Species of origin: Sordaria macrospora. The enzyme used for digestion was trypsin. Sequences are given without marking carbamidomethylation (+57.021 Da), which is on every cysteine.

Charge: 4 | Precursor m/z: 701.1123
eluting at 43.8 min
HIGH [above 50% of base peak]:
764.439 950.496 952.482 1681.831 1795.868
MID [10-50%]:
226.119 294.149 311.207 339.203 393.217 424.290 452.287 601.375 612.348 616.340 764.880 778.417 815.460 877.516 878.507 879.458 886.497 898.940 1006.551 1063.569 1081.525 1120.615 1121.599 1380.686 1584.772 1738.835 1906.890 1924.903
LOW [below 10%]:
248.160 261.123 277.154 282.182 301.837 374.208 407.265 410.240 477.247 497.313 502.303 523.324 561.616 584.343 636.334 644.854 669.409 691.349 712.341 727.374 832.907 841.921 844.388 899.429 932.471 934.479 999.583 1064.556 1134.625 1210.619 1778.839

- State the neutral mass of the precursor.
  (m/z − 1.00728) × 4 = 2800.420 Da.

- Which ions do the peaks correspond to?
  248.160 (y2 +TK), 612.348 (y5 +HNL), 727.374 (y6 +D), 952.482 (y8 +PQ), 1081.525 (y9 +E), 1380.686 (y12 +GNK), 1584.772 (y14 +GF), 1681.831 (y15 +P), 1738.835 (y16 +G), 1795.868 (y17 +G), 1924.903 (y18 +E), 502.303 (b4), 601.375 (b5 +V), 764.439 (b6 +Y), 877.516 (b7 +L), 1006.551 (b8 +E), 1063.569 (b9 +G), 1120.615 (b10 +G), 934.479 (y8-H2O), 832.907 (y15-NH3^2), 1778.839 (y17-NH3), 1906.890 (y18-H2O), 584.343 (b5-NH3), 374.208 (b6-NH3^2), 226.119 (int PQ), 261.123 (int PY), 277.154 (int YL), 636.334 (int PYLVY)

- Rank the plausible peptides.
  1) KPYLVYLEGGPGFGNKEPQDHNLTK | firm, 99%
Apparently also in the isolation window: IGPALATGNTIVM(+15.99)K [z=2] - 294.149 (y2), 339.203 (b4), 393.217 (y3), 452.287 (b5), 523.324 (b6), 778.417 (y7), 879.458 (y8), 950.496 (y9), 1134.625 (y11)